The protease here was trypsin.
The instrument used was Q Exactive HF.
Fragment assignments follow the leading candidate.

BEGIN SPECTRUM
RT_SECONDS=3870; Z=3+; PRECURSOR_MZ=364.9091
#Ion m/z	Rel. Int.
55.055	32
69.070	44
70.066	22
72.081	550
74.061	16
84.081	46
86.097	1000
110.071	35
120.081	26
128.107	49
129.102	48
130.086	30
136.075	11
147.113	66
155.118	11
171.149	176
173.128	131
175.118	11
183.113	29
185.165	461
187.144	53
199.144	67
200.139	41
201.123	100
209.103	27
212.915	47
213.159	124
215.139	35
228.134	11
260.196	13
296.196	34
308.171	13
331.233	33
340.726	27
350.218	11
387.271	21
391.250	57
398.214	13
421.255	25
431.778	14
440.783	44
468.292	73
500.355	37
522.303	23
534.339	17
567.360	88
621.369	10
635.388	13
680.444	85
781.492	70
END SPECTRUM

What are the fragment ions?
72.081 = V immonium; 74.061 = y_1++; 84.081 = K-NH3 immonium; 86.097 = L/I immonium; 110.071 = H immonium; 129.102 = y_1-H2O; 130.086 = y_1-NH3; 147.113 = y_1; 171.149 = int(VV-CO); 173.128 = int(VT-CO); 183.113 = int(VT-H2O); 185.165 = a_2; 187.144 = int(TL-CO); 199.144 = int(VV); 201.123 = int(VT); 209.103 = int(HA); 213.159 = b_2; 215.139 = int(TL); 260.196 = y_2; 308.171 = int(VHA); 331.233 = y_3; 340.726 = y_6++; 350.218 = int(LVH); 391.250 = y_7++; 421.255 = int(LVHA); 431.778 = y_8-H2O++; 440.783 = y_8++; 468.292 = y_4; 567.360 = y_5; 680.444 = y_6; 781.492 = y_7

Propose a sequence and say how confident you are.
1. IVVTLVHALK (confidence 99%)